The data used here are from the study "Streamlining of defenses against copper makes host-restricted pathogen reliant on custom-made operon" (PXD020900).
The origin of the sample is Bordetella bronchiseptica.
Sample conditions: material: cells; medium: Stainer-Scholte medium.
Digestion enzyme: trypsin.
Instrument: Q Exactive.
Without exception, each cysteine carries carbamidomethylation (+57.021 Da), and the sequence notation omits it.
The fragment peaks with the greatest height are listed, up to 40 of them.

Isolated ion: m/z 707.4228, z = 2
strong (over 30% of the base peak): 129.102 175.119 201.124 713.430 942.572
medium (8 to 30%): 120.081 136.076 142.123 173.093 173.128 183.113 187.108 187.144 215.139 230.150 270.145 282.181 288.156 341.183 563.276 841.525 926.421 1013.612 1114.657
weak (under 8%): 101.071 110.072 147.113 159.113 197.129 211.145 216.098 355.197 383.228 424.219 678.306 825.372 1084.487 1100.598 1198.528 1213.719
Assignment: ISVTATKPLVTQR - secure, 99%
Chemical formula: C62H112N18O19 | Share of listed intensity explained: 65% | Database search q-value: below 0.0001 | Observed mass: 1412.831 Da | Order not fixed by the main ion series: I1-S2, P8-Q12
Peak identities: 101.071 is Q immonium | 159.113 is int. SV-CO | 173.093 is int. TA | 173.128 is a2+ | 175.119 is y1+ | 183.113 is b2-H2O+ | 187.108 is int. SV | 201.124 is b2+ | 211.145 is int. PL | 230.150 is int. TK | 270.145 is int. SVT-H2O | 282.181 is b3-H2O+ | 288.156 is int. SVT | 383.228 is b4-H2O+ | 713.430 is y6+ | 841.525 is y7+ | 942.572 is y8+ | 1013.612 is y9+ | 1114.657 is y10+ | 1213.719 is y11+